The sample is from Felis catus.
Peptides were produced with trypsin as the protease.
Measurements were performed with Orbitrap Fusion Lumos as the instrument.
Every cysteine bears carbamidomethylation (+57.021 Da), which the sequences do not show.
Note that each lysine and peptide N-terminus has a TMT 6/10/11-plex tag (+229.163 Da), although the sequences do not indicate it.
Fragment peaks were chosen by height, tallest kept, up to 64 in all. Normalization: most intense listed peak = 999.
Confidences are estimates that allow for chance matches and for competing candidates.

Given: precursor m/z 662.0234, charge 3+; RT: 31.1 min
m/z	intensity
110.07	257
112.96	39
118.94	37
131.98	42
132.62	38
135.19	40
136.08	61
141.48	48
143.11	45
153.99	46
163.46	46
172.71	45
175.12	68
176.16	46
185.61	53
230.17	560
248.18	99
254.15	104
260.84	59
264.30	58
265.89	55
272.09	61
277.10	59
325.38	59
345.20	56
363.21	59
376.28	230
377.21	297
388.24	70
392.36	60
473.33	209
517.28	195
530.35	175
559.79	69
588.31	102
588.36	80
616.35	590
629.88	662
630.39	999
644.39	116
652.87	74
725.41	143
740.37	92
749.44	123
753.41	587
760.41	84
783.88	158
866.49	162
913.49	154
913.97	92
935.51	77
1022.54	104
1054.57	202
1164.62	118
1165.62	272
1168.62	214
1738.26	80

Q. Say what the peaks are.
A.
376.28  y1 +K
473.33  y2 +P
530.35  y3 +G
644.39  y4 +N
559.79  y8++
517.28  b3 +GET
616.35  b4 +V
753.41  b5 +H
377.21  b5++
866.49  b6 +I
1054.57  y8-CH4SO
388.24  a2
588.36  a4
725.41  a5
110.07  imm. H
230.17  intact tag

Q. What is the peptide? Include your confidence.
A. GETVHIPTM[+15.9949]ENGPK (confident)

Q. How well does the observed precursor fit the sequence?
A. The error is -0.9 ppm, given a calculated m/z of 662.0240.

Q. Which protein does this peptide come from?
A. Branched-chain-amino-acid aminotransferase (BCAT1, A0ABI7XPE7), residues 418 to 431.